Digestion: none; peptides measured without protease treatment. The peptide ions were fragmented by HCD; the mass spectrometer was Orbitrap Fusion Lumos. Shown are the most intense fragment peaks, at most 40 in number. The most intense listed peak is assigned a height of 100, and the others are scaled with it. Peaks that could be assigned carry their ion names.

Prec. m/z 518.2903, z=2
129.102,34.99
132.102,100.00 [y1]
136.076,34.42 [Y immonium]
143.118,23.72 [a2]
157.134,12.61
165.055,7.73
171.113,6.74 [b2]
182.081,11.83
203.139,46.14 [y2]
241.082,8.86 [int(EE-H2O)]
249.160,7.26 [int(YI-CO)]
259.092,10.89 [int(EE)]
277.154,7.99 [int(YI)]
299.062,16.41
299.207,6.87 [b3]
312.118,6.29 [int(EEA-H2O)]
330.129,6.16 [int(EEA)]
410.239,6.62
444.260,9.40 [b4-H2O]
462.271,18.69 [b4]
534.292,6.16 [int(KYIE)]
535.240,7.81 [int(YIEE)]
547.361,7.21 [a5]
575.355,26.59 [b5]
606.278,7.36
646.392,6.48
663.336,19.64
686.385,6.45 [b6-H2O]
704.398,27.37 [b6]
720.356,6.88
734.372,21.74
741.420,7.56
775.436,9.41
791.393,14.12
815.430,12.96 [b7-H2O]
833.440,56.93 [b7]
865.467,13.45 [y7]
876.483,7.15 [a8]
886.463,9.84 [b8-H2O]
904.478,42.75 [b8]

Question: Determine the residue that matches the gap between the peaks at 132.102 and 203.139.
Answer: The gap amounts to 71.037; the matching residue is alanine (A) at residue mass 71.037.

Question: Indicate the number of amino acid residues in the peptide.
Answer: 9 residues.

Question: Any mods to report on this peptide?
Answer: The answer is no.

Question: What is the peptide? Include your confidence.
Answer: GLKYIEEAI
Posterior probability: 99%

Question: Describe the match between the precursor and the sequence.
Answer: Calculated m/z: 518.2897; error: +1.2 ppm.

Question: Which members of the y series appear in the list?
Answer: y1, y2 and y7.